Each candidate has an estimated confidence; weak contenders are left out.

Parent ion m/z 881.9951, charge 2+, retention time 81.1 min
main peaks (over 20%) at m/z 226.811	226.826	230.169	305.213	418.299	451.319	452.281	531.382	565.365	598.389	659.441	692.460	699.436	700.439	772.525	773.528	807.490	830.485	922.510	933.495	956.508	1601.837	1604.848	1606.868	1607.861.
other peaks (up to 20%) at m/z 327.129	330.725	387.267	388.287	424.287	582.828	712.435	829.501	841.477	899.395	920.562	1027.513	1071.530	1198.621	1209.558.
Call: [TMTpro]-FIFEN[Deamidated]DLQK[TMTpro]
Estimated probability: 0.99
Mods: a TMTpro tag on the N-terminus, deamidation on N5 and a TMTpro tag on K9; Molecular formula: C70[13C]14H129N13[15N]4O23; Theoretical neutral mass: 1761.9798 Da; Error: -2.4 ppm; Cleavages seen: 7 of 8; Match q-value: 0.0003; Protein match: Uncharacterized protein (Bd3296, Q6MI73); Protein positions: 41-49; Measured neutral mass: 1761.976 Da; Order not fixed by the main ion series: L7-Q8
Assigned peaks: 451.319: y1+; 692.460: y3+; 807.490: y4+; 922.510: y5+; 1198.621: y7+; 452.281: b1+; 565.365: b2+; 712.435: b3+; 841.477: b4+; 956.508: b5+; 1071.530: b6+; 424.287: a1+; 305.213: intact tag

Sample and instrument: The digest was prepared with trypsin. Analysis was carried out on Orbitrap Fusion Lumos.